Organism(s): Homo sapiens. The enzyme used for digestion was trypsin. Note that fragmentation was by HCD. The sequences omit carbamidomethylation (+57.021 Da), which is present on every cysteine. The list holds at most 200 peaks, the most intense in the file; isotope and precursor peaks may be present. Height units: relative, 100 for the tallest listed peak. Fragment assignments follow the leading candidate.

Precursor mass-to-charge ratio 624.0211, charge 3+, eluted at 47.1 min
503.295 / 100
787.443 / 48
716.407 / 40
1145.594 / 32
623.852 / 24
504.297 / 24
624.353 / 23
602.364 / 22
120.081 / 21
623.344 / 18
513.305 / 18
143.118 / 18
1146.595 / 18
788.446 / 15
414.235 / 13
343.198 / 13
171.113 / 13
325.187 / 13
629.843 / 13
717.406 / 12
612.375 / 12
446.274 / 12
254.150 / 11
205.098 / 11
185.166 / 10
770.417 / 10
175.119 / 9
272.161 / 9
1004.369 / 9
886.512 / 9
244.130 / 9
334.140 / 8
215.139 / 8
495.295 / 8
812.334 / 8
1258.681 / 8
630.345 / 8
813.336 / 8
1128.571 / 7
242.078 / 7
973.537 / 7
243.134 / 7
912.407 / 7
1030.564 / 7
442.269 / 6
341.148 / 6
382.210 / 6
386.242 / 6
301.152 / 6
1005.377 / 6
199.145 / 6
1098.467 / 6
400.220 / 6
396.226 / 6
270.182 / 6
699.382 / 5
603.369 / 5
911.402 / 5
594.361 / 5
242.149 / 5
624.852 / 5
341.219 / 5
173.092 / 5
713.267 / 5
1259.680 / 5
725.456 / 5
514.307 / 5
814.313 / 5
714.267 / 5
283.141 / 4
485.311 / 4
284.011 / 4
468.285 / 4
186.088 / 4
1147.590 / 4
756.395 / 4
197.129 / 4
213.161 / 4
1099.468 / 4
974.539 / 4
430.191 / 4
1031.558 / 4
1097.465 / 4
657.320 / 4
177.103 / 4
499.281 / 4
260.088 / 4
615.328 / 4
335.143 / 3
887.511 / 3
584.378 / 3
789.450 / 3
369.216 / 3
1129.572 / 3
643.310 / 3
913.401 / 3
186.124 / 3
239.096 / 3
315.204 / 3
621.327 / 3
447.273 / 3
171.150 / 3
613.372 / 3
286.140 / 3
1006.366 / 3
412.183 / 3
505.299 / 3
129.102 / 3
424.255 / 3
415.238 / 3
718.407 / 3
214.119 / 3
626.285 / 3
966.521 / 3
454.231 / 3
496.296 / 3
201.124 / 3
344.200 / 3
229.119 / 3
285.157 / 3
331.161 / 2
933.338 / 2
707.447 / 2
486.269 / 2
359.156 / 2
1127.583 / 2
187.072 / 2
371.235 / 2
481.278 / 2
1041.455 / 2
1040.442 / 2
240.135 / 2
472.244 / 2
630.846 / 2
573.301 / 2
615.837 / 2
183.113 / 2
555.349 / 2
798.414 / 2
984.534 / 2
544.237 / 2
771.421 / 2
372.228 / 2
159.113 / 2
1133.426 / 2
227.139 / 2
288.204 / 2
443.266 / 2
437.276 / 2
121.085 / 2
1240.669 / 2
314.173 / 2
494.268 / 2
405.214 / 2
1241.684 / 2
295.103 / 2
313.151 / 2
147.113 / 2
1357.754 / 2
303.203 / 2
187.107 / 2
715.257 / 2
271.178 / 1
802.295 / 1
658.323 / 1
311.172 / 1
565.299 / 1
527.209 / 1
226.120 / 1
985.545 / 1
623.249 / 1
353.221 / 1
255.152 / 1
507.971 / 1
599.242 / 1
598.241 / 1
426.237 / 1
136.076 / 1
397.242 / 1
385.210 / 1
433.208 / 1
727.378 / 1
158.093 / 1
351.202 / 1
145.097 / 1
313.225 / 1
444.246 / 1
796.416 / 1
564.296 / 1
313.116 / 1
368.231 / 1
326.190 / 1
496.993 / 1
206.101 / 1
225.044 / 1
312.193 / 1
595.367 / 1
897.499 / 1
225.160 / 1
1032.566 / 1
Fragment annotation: 143.118 a2, 145.097 internal-TA-CO, 158.093 y1-NH3, 159.113 internal-SV-CO, 171.113 b2, 171.150 internal-VV-CO, 173.092 internal-TA, 175.119 y1, 185.166 internal-VI-CO, 186.088 internal-AN, 186.124 y3-H2O^2+, 187.107 internal-SV, 197.129 internal-IT-H2O, 199.145 internal-VV, 201.124 internal-IN[Deamidated]-CO, 213.161 internal-VI, 214.119 internal-NV, 215.139 internal-IT, 226.120 internal-TAA-H2O, 229.119 internal-IN[Deamidated], 242.078 internal-N[Deamidated]GS-H2O, 242.149 internal-AAV, 244.130 internal-TAA, 254.150 b3-H2O, 255.152 b3-H2O iso1, 260.088 internal-N[Deamidated]GS, 270.182 internal-AVV, 271.178 y2-NH3, 272.161 b3, 285.157 internal-VAN, 286.140 internal-IN[Deamidated]G, 288.204 y2, 315.204 a4, 325.187 b4-H2O, 326.190 b4-H2O iso1, 341.219 internal-AAVV, 343.198 b4, 344.200 b4 iso1, 359.156 internal-N[Deamidated]GSV, 372.228 y3-NH3, 385.210 internal-VIN[Deamidated]G, 386.242 a5, 396.226 b5-H2O, 414.235 b5, 415.238 b5 iso1, 446.274 y4, 447.273 y4 iso1, 485.311 a6, 486.269 y5-NH3, 495.295 b6-H2O, 496.296 b6-H2O iso1, 503.295 y5, 504.297 y5 iso1, 505.299 y5 iso2, 513.305 b6, 514.307 b6 iso1, 564.296 y12-H2O^2+, 573.301 y12^2+, 584.378 a7, 594.361 b7-H2O, 595.367 b7-H2O iso1, 602.364 y6, 603.369 y6 iso1, 612.375 b7, 621.327 y13-NH3^2+, 629.843 y13^2+, 630.345 y13^2+ iso1, 630.846 y13^2+ iso2, 699.382 y7-NH3, 707.447 b8-H2O, 716.407 y7, 717.406 y7 iso1, 718.407 y7 iso2, 725.456 b8, 770.417 y8-NH3, 771.421 y8-NH3 iso1, 787.443 y8, 788.446 y8 iso1, 789.450 y8 iso2, 886.512 y9, 887.511 y9 iso1, 897.499 b10, 966.521 b11-H2O, 973.537 y10, 974.539 y10 iso1, 984.534 b11, 985.545 b11 iso1, 1030.564 y11, 1127.583 y12-H2O, 1128.571 y12-NH3, 1129.572 y12-NH3 iso1, 1145.594 y12, 1146.595 y12 iso1, 1147.590 y12 iso2, 1240.669 y13-H2O, 1258.681 y13, 1259.680 y13 iso1, 1357.754 y14
Assignment: GITAAVVIN[Deamidated]GSVANVGGTLR - confident
Modified residues: deamidation on N9
Chemical formula: C80H140N24O27
Monoisotopic mass: 1869.0320 Da
Protein's organism: Homo sapiens
Neutral mass: 1869.041 Da